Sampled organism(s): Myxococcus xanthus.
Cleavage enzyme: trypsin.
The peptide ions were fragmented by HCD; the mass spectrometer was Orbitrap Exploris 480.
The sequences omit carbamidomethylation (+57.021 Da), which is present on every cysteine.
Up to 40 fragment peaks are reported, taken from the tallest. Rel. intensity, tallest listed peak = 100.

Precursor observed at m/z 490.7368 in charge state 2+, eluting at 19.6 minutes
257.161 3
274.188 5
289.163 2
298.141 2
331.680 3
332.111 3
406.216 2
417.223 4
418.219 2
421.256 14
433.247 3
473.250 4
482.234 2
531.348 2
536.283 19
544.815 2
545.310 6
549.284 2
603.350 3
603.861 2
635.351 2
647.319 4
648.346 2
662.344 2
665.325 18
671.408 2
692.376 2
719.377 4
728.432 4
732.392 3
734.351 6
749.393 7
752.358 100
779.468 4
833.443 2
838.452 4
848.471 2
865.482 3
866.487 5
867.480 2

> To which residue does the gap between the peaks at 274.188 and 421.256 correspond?
Here the gap is 147.068, a match for phenylalanine (F) with its residue mass of 147.068.

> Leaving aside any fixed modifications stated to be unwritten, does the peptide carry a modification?
Modifications to report: none.

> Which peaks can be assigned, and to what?
274.188 is y2 +VR; 421.256 is y3 +F; 536.283 is y4 +D; 665.325 is y5 +E; 752.358 is y6 +S; 257.161 is y2-NH3; 647.319 is y5-H2O; 734.351 is y6-H2O; 298.141 is b3-H2O; 332.111 is SED internal

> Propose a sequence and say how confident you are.
DLSEDFVR [99%]

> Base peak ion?
The identity of the m/z 752.358 peak is y6: the last 6 residues (SEDFVR), charge 1+.

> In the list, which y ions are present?
y2, y3, y4, y5 and y6.

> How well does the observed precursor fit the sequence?
Error in ppm: -2.1 (calculated m/z 490.7378).

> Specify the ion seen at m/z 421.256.
The ion y3 accounts for m/z 421.256: the last 3 residues (FVR), charge 1+.